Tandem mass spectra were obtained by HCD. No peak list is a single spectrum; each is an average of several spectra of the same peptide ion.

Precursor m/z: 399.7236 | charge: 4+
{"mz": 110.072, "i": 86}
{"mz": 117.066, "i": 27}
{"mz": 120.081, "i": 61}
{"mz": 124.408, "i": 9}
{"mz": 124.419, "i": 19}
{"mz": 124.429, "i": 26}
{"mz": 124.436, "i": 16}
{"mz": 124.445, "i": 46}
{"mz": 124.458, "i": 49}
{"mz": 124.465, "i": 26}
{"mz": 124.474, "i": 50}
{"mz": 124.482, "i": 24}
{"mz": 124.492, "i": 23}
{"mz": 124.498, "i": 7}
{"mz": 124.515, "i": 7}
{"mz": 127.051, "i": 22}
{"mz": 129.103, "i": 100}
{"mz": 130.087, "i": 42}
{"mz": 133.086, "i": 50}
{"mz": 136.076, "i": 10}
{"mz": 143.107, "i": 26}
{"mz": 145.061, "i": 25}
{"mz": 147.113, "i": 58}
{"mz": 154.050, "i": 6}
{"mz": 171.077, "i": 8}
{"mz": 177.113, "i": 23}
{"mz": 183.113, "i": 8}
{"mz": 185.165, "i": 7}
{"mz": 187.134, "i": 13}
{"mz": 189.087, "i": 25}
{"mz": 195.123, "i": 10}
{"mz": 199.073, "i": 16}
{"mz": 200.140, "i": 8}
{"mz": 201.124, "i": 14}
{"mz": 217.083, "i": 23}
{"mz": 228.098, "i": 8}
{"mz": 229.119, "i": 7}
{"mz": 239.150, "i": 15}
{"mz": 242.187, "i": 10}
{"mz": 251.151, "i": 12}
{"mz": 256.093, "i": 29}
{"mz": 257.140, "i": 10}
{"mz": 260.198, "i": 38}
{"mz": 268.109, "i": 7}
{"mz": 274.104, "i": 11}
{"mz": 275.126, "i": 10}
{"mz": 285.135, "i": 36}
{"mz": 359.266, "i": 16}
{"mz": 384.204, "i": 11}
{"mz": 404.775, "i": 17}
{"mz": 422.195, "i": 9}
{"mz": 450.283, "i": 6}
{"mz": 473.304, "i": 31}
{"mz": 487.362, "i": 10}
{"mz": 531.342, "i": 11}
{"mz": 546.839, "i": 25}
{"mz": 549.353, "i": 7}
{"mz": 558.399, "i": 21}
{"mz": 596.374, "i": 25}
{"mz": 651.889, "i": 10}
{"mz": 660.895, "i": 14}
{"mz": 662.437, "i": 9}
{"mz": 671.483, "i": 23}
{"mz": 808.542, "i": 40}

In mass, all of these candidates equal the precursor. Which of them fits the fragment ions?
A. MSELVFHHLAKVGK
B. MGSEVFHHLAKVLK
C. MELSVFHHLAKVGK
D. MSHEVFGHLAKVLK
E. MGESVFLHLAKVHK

B, peptide MGSEVFHHLAKVLK. Number of matched b and y ions: 1 for A, 12 for B, 1 for C, 8 for D and 4 for E.

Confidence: 99%
Peak assignments: 110.07: imm(H), 120.08: imm(F), 129.10: y1-H2O, 130.09: y1-NH3, 147.11: y1, 242.19: y2-H2O, 256.09: internal GSE-H2O, 260.20: y2, 274.10: internal GSE, 359.27: y3, 384.20: internal VFH, 404.78: y7^2, 422.20: internal FHH, 450.28: internal HLAK, 473.30: y8^2, 487.36: y4, 546.84: y9^2, 558.40: y5, 596.37: y10^2, 651.89: y11-H2O^2, 660.90: y11^2, 671.48: y6, 808.54: y7